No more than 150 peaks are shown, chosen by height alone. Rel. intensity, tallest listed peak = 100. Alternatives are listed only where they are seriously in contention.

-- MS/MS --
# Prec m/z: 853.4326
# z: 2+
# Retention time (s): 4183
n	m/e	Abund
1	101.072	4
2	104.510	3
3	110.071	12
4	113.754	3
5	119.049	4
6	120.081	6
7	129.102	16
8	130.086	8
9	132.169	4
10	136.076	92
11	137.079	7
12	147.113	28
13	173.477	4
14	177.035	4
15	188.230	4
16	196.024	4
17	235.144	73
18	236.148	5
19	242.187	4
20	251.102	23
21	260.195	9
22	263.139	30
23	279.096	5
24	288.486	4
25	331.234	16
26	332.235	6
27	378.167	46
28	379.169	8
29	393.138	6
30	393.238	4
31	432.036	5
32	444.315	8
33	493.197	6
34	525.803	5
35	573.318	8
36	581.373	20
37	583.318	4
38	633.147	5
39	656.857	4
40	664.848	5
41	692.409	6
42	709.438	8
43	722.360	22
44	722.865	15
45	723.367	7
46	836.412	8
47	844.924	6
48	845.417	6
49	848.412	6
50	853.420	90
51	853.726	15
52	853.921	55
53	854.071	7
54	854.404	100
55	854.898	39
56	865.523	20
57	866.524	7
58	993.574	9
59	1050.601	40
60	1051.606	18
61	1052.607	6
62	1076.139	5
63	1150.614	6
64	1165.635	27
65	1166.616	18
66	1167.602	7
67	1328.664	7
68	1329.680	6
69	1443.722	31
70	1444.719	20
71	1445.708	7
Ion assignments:
147.113  y_1 +K
260.195  y_2 +L
331.234  y_3 +A
444.315  y_4 +I
581.373  y_5 +H
709.438  y_6 +Q
865.523  y_8 +GV
993.574  y_10 +GA
1050.601  y_11 +G
525.803  y_11++
1165.635  y_12 +N(deam)
583.318  y_12++
1328.664  y_13 +Y
664.848  y_13++
1443.722  y_14 +D
722.360  y_14++
263.139  b_2 +YV
378.167  b_3 +D
129.102  y_1-H2O
130.086  y_1-NH3
242.187  y_2-H2O
692.409  y_6-NH3
235.144  a_2
844.924  parent-NH3++
251.102  internal-DY-CO
279.096  internal-DY
393.138  internal-YN(deam)GG
101.072  immonium Q
110.071  immonium H
136.076  immonium Y
137.079  immonium Y 13C
236.148  a_2 13C
332.235  y_3 13C
379.169  b_3 13C
722.865  y_14++ 13C
723.367  y_14++ 13C2
866.524  y_8 13C
1051.606  y_11 13C
1052.607  y_11 13C2
1444.719  y_14 13C
Best hit: YVDYN(deam)GGAGVQHIALK [0.99]
Mods: deamidation on N5 | Elemental formula: C77H116N20O24 | Theoretical neutral mass: 1704.8471 Da | From protein: 4-hydroxyphenylpyruvate dioxygenase (HPD, P32754) | Residues the ladder does not order: Y1-V2, G7-A8, G9-V10

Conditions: Sample from Homo sapiens. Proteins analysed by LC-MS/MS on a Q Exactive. Fragmentation used: HCD.